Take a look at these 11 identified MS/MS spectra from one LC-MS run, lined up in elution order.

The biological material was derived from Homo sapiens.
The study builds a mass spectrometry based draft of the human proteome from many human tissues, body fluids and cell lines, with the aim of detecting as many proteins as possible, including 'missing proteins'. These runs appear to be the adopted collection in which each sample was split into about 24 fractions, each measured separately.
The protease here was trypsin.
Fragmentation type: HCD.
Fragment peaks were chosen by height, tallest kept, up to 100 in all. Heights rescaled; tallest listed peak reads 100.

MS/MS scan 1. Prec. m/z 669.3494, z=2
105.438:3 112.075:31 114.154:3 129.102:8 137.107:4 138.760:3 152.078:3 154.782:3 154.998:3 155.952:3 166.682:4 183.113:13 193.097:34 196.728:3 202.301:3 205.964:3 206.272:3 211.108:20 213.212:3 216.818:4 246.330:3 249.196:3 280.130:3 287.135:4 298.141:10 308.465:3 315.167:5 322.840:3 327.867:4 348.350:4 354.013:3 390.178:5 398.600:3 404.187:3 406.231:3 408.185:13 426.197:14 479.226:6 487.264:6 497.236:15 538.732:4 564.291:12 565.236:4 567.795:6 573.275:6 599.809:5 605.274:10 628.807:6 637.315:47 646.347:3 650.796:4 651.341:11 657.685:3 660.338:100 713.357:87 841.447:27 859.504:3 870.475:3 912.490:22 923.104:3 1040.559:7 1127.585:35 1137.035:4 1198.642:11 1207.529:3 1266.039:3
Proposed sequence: (ac)-PASQAKPESQPR
Posterior probability: 90%
Theoretical neutral mass: 1336.6735 Da
Stretches of unproven order: P7-E8, S9-R12
Peak labels: 112.075 [a1] | 183.113 [a2] | 193.097 [b2-H2O] | 211.108 [b2] | 280.130 [b3-H2O] | 287.135 [internal ASQ] | 298.141 [b3] | 408.185 [b4-H2O] | 426.197 [b4] | 479.226 [b5-H2O] | 487.264 [y4] | 497.236 [b5] | 564.291 [y10 2+] | 573.275 [b11-H2O 2+] | 599.809 [y11 2+] | 660.338 [precursor-H2O 2+] | 713.357 [y6] | 841.447 [y7] | 912.490 [y8] | 1040.559 [y9] | 1127.585 [y10]

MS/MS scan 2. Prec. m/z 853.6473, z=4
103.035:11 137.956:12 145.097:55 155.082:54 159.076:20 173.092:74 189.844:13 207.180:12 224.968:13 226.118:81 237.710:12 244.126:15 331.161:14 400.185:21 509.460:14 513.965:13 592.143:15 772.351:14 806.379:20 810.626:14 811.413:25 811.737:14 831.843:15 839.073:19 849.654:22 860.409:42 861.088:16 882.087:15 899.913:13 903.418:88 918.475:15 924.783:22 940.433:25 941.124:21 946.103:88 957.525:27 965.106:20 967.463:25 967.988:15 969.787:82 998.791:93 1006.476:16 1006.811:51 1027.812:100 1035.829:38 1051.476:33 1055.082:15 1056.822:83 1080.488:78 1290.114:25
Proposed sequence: ATASSSAQEM(ox)EQQLAEREC(cam)PPHAEQRQPTK
Posterior probability: 90%
Theoretical neutral mass: 3410.5579 Da
Stretches of unproven order: A1-T2, M10-L14, A15-H22, A23-K30
Peak labels: 145.097 [a2] | 155.082 [b2-H2O] | 159.076 [internal AS] | 173.092 [b2] | 226.118 [b3-H2O] | 244.126 [b3] | 331.161 [b4] | 400.185 [b5-H2O] | 810.626 [y28 4+] | 860.409 [y21 3+] | 903.418 [y22 3+] | 946.103 [y23 3+] | 957.525 [y8] | 967.463 [y16 2+] | 969.787 [y24 3+] | 998.791 [y25 3+] | 1027.812 [y26 3+] | 1056.822 [y27 3+] | 1080.488 [y28 3+] | 1290.114 [y21 2+]

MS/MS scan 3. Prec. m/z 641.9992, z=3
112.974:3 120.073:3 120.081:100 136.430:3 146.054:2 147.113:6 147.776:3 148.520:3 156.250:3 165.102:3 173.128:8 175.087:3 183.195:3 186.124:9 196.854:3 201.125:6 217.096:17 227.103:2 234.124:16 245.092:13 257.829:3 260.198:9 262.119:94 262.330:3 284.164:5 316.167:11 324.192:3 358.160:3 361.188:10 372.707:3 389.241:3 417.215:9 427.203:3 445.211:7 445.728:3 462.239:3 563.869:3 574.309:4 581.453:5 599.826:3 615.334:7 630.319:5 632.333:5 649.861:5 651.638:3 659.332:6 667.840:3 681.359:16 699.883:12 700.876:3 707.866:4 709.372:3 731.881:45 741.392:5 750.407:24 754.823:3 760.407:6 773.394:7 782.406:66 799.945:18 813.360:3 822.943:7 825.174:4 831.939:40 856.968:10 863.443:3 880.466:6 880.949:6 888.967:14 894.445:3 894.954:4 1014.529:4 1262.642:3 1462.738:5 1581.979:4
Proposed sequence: FNVTTVDM(ox)TRKPEELK
Posterior probability: 99%
Theoretical neutral mass: 1922.9772 Da
Stretches of unproven order: M8-K11, P12-E13
Peak labels: 120.081 [immonium F] | 147.113 [y1] | 173.128 [internal VT-CO] | 201.125 [internal VT] | 227.103 [internal PE] | 234.124 [a2] | 245.092 [b2-NH3] | 260.198 [y2] | 262.119 [b2] | 361.188 [b3] | 389.241 [y3] | 445.211 [b4-NH3] | 462.239 [b4] | 574.309 [y9 2+] | 615.334 [y5] | 681.359 [y11 2+] | 699.883 [y12-CH4SO 2+] | 731.881 [y12 2+] | 750.407 [y13-CH4SO 2+] | 773.394 [y13-H2O 2+] | 782.406 [y13 2+] | 799.945 [y14-CH4SO 2+] | 822.943 [y14-H2O 2+] | 831.939 [y14 2+] | 856.968 [y15-CH4SO 2+] | 888.967 [y15 2+] | 1262.642 [y10]

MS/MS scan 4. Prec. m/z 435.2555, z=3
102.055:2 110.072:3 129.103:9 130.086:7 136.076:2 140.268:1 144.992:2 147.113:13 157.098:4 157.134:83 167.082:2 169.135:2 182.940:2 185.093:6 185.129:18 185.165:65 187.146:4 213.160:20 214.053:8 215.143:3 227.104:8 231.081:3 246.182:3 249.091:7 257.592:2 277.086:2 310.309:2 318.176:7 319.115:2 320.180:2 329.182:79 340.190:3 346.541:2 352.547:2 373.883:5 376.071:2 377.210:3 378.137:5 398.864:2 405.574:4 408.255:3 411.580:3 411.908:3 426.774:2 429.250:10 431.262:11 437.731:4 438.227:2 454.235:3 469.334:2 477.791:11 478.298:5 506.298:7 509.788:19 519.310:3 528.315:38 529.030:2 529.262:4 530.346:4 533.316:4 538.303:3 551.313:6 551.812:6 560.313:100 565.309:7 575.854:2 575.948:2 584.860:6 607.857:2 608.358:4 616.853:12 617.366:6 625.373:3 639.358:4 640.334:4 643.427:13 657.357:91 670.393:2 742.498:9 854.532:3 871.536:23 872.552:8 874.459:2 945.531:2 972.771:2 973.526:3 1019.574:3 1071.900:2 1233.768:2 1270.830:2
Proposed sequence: ALTM(ox)EVIRQVK
Posterior probability: 90%
Theoretical neutral mass: 1302.7330 Da
Stretches of unproven order: R8-Q9
Peak labels: 102.055 [immonium E] | 129.103 [y1-H2O] | 130.086 [y1-NH3] | 147.113 [y1] | 157.134 [a2] | 185.129 [b2] | 246.182 [y2] | 378.137 [internal TM(ox)E] | 429.250 [precursor-H2O 3+] | 477.791 [y8-CH4SO 2+] | 509.788 [y8 2+] | 528.315 [y9-CH4SO 2+] | 530.346 [y4] | 551.313 [y9-H2O 2+] | 551.812 [y9-H2O 2+ isotope] | 560.313 [y9 2+] | 584.860 [y10-CH4SO 2+] | 607.857 [y10-H2O 2+] | 616.853 [y10 2+] | 643.427 [y5] | 742.498 [y6] | 871.536 [y7]

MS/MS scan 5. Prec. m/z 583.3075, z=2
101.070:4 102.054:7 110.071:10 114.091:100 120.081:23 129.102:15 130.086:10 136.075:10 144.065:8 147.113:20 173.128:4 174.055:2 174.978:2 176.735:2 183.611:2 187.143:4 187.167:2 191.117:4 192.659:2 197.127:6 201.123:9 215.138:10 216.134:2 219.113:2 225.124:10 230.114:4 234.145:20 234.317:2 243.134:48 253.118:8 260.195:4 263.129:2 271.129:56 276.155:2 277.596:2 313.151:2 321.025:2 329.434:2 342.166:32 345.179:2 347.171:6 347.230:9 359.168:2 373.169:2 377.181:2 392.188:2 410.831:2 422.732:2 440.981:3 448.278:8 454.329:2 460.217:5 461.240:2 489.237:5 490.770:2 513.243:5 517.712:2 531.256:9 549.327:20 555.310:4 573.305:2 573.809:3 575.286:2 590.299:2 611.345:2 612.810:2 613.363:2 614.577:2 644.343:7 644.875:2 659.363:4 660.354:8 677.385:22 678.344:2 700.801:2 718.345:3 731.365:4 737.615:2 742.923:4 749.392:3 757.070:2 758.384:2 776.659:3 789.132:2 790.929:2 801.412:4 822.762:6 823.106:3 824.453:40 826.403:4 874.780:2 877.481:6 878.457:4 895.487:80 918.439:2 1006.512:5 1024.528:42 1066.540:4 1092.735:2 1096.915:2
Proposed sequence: (ac)-VEAFQTTISK
Posterior probability: 99%
Theoretical neutral mass: 1164.6027 Da
Stretches of unproven order: none
Peak labels: 101.070 [immonium Q] | 102.054 [immonium E] | 114.091 [a1] | 120.081 [immonium F] | 129.102 [y1-H2O] | 130.086 [y1-NH3] | 147.113 [y1] | 173.128 [internal IS-CO] | 187.143 [internal TI-CO] | 191.117 [internal AF-CO] | 197.127 [internal TI-H2O] | 201.123 [internal IS] | 215.138 [internal TI] | 216.134 [y2-H2O] | 219.113 [internal AF] | 230.114 [internal QT] | 234.145 [y2] | 243.134 [a2] | 253.118 [b2-H2O] | 271.129 [b2] | 342.166 [b3] | 347.171 [internal AFQ] | 347.230 [y3] | 377.181 [internal FQT] | 448.278 [y4] | 461.240 [a4] | 489.237 [b4] | 549.327 [y5] | 660.354 [y6-NH3] | 677.385 [y6] | 718.345 [b6] | 824.453 [y7] | 877.481 [y8-H2O] | 878.457 [y8-NH3] | 895.487 [y8] | 1006.512 [y9-H2O] | 1024.528 [y9]

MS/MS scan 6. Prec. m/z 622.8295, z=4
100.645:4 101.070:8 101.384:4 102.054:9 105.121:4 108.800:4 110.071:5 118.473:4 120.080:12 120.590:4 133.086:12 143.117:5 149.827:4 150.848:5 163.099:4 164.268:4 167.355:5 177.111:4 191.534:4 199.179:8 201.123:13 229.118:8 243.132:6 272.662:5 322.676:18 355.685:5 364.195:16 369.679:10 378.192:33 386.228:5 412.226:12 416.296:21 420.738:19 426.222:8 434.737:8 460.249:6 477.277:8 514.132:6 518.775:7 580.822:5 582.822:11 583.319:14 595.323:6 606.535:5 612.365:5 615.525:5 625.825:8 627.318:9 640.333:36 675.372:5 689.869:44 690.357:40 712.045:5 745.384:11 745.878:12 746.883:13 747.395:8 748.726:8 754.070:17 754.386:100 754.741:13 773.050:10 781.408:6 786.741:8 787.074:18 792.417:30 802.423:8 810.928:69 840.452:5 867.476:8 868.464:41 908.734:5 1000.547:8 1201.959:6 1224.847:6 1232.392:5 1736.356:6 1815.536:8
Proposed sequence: LDQRNQLLEVDFC(cam)IGRDIRK
Posterior probability: 99%
Theoretical neutral mass: 2487.3016 Da
Stretches of unproven order: Q3-N5, F12-D17, I18-R19
Peak labels: 101.070 [immonium Q] | 102.054 [immonium E] | 120.080 [immonium F] | 201.123 [a2] | 229.118 [b2] | 243.132 [internal LE] | 369.679 [b6-NH3 2+] | 378.192 [b6 2+] | 416.296 [y3] | 426.222 [b7-NH3 2+] | 434.737 [b7 2+] | 460.249 [y11 3+] | 582.822 [y9 2+] | 583.319 [y9 2+ isotope] | 627.318 [b5] | 640.333 [y10 2+] | 689.869 [y11 2+] | 745.384 [y12-H2O 2+] | 745.878 [y12-NH3 2+] | 754.070 [y18 3+] | 754.386 [y12 2+] | 781.408 [b19 3+] | 792.417 [y19 3+] | 802.423 [y13-NH3 2+] | 810.928 [y13 2+] | 867.476 [y14 2+] | 868.464 [b7] | 1000.547 [y8-NH3]

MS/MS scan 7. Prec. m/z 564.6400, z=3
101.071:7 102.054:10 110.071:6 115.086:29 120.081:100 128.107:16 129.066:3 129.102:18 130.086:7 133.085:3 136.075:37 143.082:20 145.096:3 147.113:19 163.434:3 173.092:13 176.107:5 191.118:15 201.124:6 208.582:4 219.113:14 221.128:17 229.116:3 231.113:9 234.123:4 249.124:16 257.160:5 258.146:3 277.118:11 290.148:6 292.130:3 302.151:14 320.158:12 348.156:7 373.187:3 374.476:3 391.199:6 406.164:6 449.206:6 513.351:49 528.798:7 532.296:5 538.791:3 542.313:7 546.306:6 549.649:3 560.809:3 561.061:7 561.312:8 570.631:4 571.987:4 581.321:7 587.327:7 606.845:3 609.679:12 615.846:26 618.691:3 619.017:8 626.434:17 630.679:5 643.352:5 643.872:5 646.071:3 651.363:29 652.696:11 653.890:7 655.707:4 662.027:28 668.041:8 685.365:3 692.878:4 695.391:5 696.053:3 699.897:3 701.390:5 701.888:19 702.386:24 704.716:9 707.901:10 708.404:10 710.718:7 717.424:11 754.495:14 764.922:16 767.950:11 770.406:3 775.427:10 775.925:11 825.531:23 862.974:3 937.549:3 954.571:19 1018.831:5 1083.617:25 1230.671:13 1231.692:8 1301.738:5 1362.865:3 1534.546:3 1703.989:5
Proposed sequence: AAFTAFEEAQLPRLK
Posterior probability: 99%
Theoretical neutral mass: 1690.9043 Da
Stretches of unproven order: P12-L14
Peak labels: 101.071 [immonium Q] | 102.054 [immonium E] | 115.086 [a2] | 120.081 [immonium F] | 129.102 [y1-H2O] | 130.086 [y1-NH3] | 143.082 [b2] | 145.096 [internal TA-CO] | 147.113 [y1] | 173.092 [internal TA] | 191.118 [internal AF-CO] | 219.113 [internal AF] | 221.128 [internal FT-CO] | 231.113 [internal FT-H2O] | 249.124 [internal FT] | 277.118 [internal FE] | 290.148 [b3] | 302.151 [internal AFT-H2O] | 320.158 [internal AFT] | 348.156 [internal AFE] | 373.187 [b4-H2O] | 391.199 [b4] | 406.164 [internal FEE] | 449.206 [internal TAFE] | 513.351 [y4] | 542.313 [y9 2+] | 606.845 [y10-H2O 2+] | 615.846 [y10 2+] | 626.434 [y5] | 651.363 [y11 2+] | 692.878 [y12-H2O 2+] | 701.888 [y12 2+] | 702.386 [y12 2+ isotope] | 754.495 [y6] | 775.427 [y13 2+] | 775.925 [y13 2+ isotope] | 825.531 [y7] | 937.549 [y8-NH3] | 954.571 [y8] | 1083.617 [y9] | 1230.671 [y10]

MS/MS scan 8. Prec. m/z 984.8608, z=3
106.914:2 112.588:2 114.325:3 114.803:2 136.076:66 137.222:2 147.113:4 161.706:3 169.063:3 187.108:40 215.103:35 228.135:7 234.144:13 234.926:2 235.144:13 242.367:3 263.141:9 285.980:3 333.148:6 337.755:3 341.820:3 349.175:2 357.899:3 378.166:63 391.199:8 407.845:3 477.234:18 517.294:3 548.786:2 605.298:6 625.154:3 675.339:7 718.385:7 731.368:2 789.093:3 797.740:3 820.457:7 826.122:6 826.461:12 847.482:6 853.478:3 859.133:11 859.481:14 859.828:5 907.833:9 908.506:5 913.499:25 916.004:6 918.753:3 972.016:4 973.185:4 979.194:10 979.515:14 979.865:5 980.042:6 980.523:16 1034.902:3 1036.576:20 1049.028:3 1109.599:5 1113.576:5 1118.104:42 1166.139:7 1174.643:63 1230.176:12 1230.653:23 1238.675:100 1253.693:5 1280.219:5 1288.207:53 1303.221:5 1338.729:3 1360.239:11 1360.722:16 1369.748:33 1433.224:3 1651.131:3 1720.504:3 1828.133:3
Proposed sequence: DVYVQLYLQHLTARNRPPLPAGTN(deam)SK
Posterior probability: 98%
Theoretical neutral mass: 2951.5617 Da
Stretches of unproven order: D1-V2, L11-L19, P20-T23
Peak labels: 136.076 [immonium Y] | 147.113 [y1] | 187.108 [a2] | 215.103 [b2] | 228.135 [internal VQ] | 234.144 [y2] | 235.144 [internal VY-CO] | 263.141 [internal VY] | 349.175 [y3] | 378.166 [b3] | 391.199 [internal YVQ] | 477.234 [b4] | 605.298 [b5] | 675.339 [y7] | 718.385 [b6] | 847.482 [y16 2+] | 913.499 [y24 3+] | 916.004 [y17 2+] | 979.194 [precursor-NH3 3+] | 980.042 [y18 2+] | 1036.576 [y19 2+] | 1109.599 [y20-NH3 2+] | 1118.104 [y20 2+] | 1166.139 [y21-NH3 2+] | 1174.643 [y21 2+] | 1230.176 [y22-NH3 2+] | 1238.675 [y22 2+] | 1288.207 [y23 2+] | 1360.239 [b24 2+] | 1360.722 [y24-H2O 2+] | 1369.748 [y24 2+]

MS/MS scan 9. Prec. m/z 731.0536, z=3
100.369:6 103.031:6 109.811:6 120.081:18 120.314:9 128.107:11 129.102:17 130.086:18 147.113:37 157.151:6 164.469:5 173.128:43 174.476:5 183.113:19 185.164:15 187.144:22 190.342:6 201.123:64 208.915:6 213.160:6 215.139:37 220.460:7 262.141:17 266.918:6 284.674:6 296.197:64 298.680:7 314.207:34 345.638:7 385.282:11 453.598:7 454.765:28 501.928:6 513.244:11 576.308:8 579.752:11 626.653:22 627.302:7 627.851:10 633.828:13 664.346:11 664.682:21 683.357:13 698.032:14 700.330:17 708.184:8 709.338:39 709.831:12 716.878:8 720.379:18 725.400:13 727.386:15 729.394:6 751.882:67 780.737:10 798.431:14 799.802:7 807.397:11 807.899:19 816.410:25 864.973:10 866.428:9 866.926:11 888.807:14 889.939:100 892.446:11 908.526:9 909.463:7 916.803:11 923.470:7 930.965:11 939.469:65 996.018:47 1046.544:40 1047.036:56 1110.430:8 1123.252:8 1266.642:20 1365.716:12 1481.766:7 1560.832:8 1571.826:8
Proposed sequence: VTLVFEHVDQDLRTYLDK
Posterior probability: 99%
Theoretical neutral mass: 2190.1321 Da
Stretches of unproven order: Q10-D11, L12-L16
Peak labels: 120.081 [immonium F] | 129.102 [y1-H2O] | 130.086 [y1-NH3] | 147.113 [y1] | 173.128 [a2] | 183.113 [b2-H2O] | 185.164 [internal LV-CO] | 187.144 [internal TL-CO] | 201.123 [b2] | 213.160 [internal LV] | 215.139 [internal TL] | 262.141 [y2] | 296.197 [b3-H2O] | 314.207 [b3] | 454.765 [y7 2+] | 513.244 [internal VFEH] | 576.308 [y9 2+] | 626.653 [y15 3+] | 633.828 [y10 2+] | 664.346 [y16 3+] | 664.682 [y16 3+ isotope] | 683.357 [y11 2+] | 698.032 [y17 3+] | 751.882 [y12 2+] | 807.397 [y13-H2O 2+] | 807.899 [y13-NH3 2+] | 816.410 [y13 2+] | 889.939 [y14 2+] | 908.526 [y7] | 930.965 [y15-NH3 2+] | 939.469 [y15 2+] | 996.018 [y16 2+] | 1046.544 [y17 2+] | 1047.036 [y17 2+ isotope] | 1266.642 [y10] | 1365.716 [y11]

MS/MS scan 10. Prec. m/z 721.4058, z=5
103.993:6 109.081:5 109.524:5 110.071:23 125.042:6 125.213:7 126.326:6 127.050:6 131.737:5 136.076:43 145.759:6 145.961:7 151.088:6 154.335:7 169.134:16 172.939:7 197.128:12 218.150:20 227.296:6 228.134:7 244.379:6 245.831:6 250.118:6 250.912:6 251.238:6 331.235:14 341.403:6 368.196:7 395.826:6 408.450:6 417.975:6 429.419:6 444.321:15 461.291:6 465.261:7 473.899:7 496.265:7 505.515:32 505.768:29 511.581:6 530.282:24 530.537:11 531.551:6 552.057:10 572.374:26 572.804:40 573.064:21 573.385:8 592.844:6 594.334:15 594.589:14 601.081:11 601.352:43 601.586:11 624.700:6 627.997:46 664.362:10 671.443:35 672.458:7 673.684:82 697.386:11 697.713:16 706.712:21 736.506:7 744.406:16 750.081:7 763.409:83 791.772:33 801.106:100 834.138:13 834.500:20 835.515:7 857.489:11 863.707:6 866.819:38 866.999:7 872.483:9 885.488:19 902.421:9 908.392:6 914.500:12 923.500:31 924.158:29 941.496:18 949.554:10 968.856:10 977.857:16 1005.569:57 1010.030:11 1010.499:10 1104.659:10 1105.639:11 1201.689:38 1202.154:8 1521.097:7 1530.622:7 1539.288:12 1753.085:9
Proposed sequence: ISHNTRRFRFGLPSPDHVLGLPVGNYVQLLAK as its M+1 isotope
Posterior probability: 90%
Theoretical neutral mass: 3600.9794 Da
Stretches of unproven order: I1-D16, A31-K32
Peak labels: 110.071 [immonium H] | 136.076 [immonium Y] | 169.134 [internal PV-CO] | 197.128 [internal PV] | 218.150 [y2] | 228.134 [internal VQ] | 331.235 [y3] | 368.196 [internal PVGN] | 444.321 [y4] | 572.374 [y5] | 592.844 [y11-NH3 2+] | 601.352 [y11 2+] | 627.997 [b16 3+] | 671.443 [y6] | 673.684 [b17 3+] | 706.712 [b18 3+] | 744.406 [b19 3+] | 763.409 [b20 3+] | 801.106 [b21 3+] | 834.500 [y7] | 885.488 [b24 3+] | 923.500 [b25 3+] | 941.496 [b16 2+] | 977.857 [b26 3+] | 1005.569 [y9] | 1010.030 [b17 2+] | 1104.659 [y10] | 1201.689 [y11]

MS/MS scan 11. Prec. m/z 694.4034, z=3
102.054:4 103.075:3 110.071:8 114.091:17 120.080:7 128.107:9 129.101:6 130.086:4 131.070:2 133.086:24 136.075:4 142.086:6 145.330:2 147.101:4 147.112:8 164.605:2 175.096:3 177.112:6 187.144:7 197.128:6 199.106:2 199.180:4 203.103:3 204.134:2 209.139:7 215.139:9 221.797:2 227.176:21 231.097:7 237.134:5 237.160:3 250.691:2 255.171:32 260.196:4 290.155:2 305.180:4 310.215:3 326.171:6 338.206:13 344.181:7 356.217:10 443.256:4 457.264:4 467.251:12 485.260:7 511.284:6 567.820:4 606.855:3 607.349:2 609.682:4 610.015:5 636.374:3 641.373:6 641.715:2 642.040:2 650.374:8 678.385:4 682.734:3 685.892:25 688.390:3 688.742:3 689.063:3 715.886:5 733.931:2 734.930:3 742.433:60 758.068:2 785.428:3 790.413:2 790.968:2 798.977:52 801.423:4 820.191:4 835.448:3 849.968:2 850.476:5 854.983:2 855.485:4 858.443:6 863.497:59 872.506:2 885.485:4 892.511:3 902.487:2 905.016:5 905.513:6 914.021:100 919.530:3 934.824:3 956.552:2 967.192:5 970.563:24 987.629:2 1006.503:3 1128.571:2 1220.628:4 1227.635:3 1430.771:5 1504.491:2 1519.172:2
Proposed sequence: (ac)-VLTEIIASRTPEELRAIK
Posterior probability: 99%
Theoretical neutral mass: 2080.1892 Da
Stretches of unproven order: R9-A16
Peak labels: 102.054 [immonium E] | 114.091 [a1] | 129.101 [y1-H2O] | 130.086 [y1-NH3] | 142.086 [b1] | 147.112 [y1] | 187.144 [internal LT-CO] | 197.128 [internal LT-H2O] | 199.106 [internal TP] | 203.103 [internal TE-CO] | 215.139 [internal LT] | 227.176 [a2] | 231.097 [internal TE] | 237.160 [b2-H2O] | 255.171 [b2] | 260.196 [y2] | 326.171 [internal LTE-H2O] | 338.206 [b3-H2O] | 344.181 [internal LTE] | 356.217 [b3] | 457.264 [a4] | 467.251 [b4-H2O] | 485.260 [b4] | 606.855 [y10 2+] | 609.682 [y16 3+] | 610.015 [y16 3+ isotope] | 641.373 [y11-H2O 2+] | 650.374 [y11 2+] | 685.892 [y12 2+] | 742.433 [y13 2+] | 798.977 [y14 2+] | 854.983 [y15-NH3 2+] | 855.485 [y15-NH3 2+ isotope] | 863.497 [y15 2+] | 905.016 [y16-H2O 2+] | 905.513 [y16-NH3 2+] | 914.021 [y16 2+] | 970.563 [y17 2+]